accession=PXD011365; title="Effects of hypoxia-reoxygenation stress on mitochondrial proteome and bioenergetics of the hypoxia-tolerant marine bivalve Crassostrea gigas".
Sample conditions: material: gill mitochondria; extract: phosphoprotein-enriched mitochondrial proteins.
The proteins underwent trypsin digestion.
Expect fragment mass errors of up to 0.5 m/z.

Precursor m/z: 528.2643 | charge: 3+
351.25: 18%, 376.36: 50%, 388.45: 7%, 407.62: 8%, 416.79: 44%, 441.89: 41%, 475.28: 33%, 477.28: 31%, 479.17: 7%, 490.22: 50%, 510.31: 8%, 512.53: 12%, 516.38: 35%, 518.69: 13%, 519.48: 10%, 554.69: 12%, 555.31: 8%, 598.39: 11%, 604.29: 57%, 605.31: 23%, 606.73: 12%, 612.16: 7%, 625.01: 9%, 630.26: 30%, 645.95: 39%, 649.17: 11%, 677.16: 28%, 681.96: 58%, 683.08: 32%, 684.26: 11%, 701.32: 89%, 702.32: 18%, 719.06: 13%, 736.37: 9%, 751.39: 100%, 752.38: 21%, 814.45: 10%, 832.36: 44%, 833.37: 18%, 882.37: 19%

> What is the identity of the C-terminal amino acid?
K, lysine.

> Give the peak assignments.
  351.25 b7 2+
  376.36 y6 2+
  407.62 b8-H2O 2+
  416.79 b8 2+
  441.89 y7 2+
  475.28 y4
  477.28 y8 2+
  490.22 b9 2+
  554.69 b10 2+
  598.39 b11 2+
  604.29 y5
  605.31 y5 M+1
  612.16 b6-H2O
  630.26 b6
  645.95 b12-H2O 2+
  701.32 b7
  702.32 b7 M+1
  719.06 b13 2+ or y13-H2O 2+
  751.39 y6
  752.38 y6 M+1
  832.36 b8
  833.37 b8 M+1
  882.37 y7

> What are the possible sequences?
QSTELAAMFESIQK
Certainty: high, 99%
Competing matches: none in contention

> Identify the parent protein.
Cullin-associated NEDD8-dissociated protein 1 (CGI_10008933, K1PK85), residues 1207 to 1220 (shared; other genes: 2).

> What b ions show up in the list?
b6, b7, b8, b9, b10 and b11.

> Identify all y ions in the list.
y4, y5, y6, y7 and y8.

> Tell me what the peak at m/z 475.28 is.
The annotation at m/z 475.28 is y4, which stands for the last 4 residues (SIQK), charge 1+.